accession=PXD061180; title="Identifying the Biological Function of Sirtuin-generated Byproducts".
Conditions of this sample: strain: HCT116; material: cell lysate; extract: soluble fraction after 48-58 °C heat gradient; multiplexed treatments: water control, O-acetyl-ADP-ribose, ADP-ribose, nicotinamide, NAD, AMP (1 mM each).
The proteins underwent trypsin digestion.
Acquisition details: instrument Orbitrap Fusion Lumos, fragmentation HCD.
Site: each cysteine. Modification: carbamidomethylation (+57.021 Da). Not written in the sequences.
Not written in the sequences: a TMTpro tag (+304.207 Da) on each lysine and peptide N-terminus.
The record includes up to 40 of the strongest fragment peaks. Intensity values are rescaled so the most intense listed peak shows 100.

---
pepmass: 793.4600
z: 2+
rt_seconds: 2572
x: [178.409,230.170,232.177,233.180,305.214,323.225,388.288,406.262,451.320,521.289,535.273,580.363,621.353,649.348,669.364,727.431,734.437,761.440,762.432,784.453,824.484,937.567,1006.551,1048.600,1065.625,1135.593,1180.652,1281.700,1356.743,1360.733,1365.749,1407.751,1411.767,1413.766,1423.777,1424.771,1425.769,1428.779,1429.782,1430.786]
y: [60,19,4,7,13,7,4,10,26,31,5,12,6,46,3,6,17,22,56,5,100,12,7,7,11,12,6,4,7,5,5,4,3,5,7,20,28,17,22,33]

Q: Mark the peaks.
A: 451.320 -> y1 | 580.363 -> y2 | 727.431 -> y3 | 824.484 -> y4 | 937.567 -> y5 | 1065.625 -> y6 | 1180.652 -> y7 | 406.262 -> b1 | 521.289 -> b2 | 649.348 -> b3 | 762.432 -> b4 | 1006.551 -> b6 | 1135.593 -> b7 | 1048.600 -> y6-17 | 621.353 -> a3 | 734.437 -> a4 | 784.453 -> p-18^2 | 305.214 -> tag ion

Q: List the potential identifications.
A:
1) TDQLPFEK | very high, 99%

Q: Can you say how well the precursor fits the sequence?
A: theoretical_mz=793.4577; error=+2.9 ppm.

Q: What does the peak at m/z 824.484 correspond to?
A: m/z 824.484: y4, the last 4 residues (PFEK), charge 1+.

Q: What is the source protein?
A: Dual specificity protein phosphatase 12 (DUSP12, Q9UNI6), residues 133 to 140.

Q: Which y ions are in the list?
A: y1, y2, y3, y4, y5, y6 and y7.